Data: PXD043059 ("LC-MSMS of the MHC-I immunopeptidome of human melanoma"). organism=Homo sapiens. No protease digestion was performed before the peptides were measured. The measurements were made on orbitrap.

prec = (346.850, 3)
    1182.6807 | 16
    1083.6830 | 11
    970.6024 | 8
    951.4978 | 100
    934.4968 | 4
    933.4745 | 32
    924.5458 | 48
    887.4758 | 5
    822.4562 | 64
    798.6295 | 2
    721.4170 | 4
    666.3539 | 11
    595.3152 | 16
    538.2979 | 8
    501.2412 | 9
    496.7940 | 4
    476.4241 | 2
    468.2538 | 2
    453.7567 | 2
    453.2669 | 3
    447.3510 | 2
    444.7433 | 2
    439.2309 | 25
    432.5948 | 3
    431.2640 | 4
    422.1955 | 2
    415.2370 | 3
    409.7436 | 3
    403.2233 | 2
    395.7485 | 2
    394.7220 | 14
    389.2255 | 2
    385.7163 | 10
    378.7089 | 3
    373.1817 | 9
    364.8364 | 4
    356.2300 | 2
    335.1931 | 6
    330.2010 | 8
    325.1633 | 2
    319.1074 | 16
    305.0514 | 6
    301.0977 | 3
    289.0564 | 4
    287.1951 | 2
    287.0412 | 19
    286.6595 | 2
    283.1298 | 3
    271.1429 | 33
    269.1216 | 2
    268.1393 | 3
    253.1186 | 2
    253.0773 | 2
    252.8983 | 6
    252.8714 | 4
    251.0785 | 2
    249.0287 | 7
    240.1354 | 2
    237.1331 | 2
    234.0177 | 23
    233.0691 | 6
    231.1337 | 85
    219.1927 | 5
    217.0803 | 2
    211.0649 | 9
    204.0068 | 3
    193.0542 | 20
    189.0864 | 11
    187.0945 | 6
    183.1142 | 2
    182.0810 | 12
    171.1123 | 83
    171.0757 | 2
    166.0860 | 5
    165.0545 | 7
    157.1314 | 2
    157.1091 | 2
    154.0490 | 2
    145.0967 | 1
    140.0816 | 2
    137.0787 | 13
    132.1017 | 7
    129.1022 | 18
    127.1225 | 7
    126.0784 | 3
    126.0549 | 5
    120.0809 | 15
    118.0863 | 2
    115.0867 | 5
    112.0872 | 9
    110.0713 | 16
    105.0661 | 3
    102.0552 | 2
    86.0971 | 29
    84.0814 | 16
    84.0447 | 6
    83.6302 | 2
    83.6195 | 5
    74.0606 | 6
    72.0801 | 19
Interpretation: SERAGVRTY, probability 99%
Chemical formula: C43H71N15O15 | Calculated mass: 1037.5254 Da | Intensity explained: 31% | Protein: E3 ubiquitin-protein ligase RLIM (RLIM, Q9NVW2) | Position in protein: 370-378 | Neutral mass: 1037.528 Da | Residues the ladder does not order: none
Fragment matches: y(1) at 182.0810 | y(2) at 283.1298 | y(3) at 439.2309 | y(4) at 538.2979 | y(5) at 595.3152 | y(6) at 666.3539 | y(7) at 822.4562 | y(8) at 951.4978 | b(2) at 217.0803 | b(3) at 373.1817 | b(3)^2 at 187.0945 | b(5) at 501.2412 | b(7)^2 at 378.7089 | y(7)-NH3^2 at 403.2233 | a(2) at 189.0864 | imm(V) at 72.0801 | imm(T) at 74.0606 | imm(E-H2O) at 84.0447 | imm(E) at 102.0552 | imm(R-NH3) at 112.0872